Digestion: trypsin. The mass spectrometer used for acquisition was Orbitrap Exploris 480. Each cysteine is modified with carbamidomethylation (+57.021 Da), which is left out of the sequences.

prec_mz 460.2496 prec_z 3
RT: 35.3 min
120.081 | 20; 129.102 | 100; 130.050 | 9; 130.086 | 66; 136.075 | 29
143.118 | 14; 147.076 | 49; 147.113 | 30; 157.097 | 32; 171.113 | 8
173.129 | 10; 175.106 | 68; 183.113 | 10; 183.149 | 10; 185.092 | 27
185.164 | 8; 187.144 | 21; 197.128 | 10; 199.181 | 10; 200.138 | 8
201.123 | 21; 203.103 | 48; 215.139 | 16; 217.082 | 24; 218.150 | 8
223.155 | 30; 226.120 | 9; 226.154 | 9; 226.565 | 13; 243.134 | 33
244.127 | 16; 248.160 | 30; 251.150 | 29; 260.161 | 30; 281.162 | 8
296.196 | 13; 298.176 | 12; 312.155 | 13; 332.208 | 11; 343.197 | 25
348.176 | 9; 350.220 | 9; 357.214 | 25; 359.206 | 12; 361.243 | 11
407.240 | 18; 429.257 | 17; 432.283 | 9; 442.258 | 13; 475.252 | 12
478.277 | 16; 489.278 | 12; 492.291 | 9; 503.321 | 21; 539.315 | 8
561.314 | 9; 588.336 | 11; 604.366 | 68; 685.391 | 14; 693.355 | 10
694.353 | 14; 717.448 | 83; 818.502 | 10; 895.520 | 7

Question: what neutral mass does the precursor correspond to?
From (m/z − 1.00728) × 3 we get 1377.727 Da.

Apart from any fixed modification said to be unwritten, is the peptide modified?
Modifications to report: none.

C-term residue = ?
Glycine, i.e. G.

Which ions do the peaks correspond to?
147.08 is y(2) +AG; 475.25 is y(5) +KAE; 588.34 is y(6) +L; 685.39 is y(7) +P; 343.20 is y(7)^2+; 251.15 is b(2) +HI; 350.22 is b(3) +V; 407.24 is b(4) +G; 478.28 is b(5) +A; 694.35 is b(7) +TD; 332.21 is b(3)-H2O; 561.31 is b(6)-H2O; 281.16 is b(6)-H2O^2+; 223.16 is a(2)

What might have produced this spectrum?
HIVGATDPLKAEAG - very high, 99%

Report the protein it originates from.
Nucleoside diphosphate kinase (ndk, H9UCK0), residues 86 to 99.

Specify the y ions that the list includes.
y2, y5, y6 and y7.

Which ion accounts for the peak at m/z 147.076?
m/z 147.076 is due to y(2), that is, the last 2 residues (AG), charge 1+.